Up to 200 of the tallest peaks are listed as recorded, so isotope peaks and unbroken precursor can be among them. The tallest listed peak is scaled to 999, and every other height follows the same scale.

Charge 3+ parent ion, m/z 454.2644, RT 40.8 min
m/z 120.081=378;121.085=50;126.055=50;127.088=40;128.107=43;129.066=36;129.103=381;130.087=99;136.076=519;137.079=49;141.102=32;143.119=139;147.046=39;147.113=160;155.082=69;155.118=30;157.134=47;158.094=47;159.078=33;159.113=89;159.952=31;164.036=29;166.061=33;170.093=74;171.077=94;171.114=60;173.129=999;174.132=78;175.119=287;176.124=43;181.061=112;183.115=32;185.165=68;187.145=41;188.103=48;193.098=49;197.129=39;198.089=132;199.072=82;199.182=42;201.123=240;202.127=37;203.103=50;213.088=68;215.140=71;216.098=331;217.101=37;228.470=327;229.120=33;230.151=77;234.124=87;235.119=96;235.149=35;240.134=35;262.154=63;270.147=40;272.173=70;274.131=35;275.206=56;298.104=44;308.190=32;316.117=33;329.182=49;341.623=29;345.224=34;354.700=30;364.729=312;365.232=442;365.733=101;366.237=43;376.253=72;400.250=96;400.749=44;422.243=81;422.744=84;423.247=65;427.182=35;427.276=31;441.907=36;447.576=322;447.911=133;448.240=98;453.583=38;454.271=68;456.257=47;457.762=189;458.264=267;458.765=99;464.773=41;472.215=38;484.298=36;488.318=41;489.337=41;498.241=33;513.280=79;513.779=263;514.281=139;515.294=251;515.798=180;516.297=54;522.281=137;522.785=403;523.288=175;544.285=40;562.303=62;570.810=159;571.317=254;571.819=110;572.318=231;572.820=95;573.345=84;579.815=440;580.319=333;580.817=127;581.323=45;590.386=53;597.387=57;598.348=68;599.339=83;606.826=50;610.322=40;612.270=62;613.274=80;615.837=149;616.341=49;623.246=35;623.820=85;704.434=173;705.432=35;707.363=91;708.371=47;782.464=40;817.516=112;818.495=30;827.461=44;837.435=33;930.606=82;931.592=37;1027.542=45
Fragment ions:
147.113 y1 +K
275.206 y2 +K
376.253 y3 +T
489.337 y4 +L
590.386 y5 +T
704.434 y6 +N
817.516 y7 +L
930.606 y8 +L
573.345 y10++ +SQ
216.098 b2 +SQ
129.103 y1-H2O
130.087 y1-NH3
400.250 y7-H2O++
198.089 b2-H2O
199.072 b2-NH3
599.339 b11-NH3++
188.103 a2
217.101 b2 iso1
400.749 y7-H2O++ iso1
705.432 y6 iso1
Assignment: SQSQLLNTLTKK
Confidence in the match: 90%
Modifications: none
Chemical formula: C58H105N17O20
Monoisotopic mass: 1359.7722 Da
Mass error: -0.6 ppm
Share of listed intensity explained: 15%
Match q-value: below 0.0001
From protein: U3 small nucleolar RNA-associated protein 25 homolog (UTP25, Q68CQ4)
Taxon: Homo sapiens

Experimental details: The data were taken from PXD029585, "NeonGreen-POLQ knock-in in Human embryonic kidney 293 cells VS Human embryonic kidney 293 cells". The biological material was derived from Homo sapiens. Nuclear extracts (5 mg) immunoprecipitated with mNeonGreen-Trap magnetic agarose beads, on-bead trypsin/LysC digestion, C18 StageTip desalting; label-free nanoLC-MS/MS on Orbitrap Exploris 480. Experimental condition: strain: HEK-293T; material: nuclear extract; extract: mNeonGreen-Trap immunoprecipitation. Protease used: trypsin. Fragmentation by HCD; spectra measured on Orbitrap Exploris 480.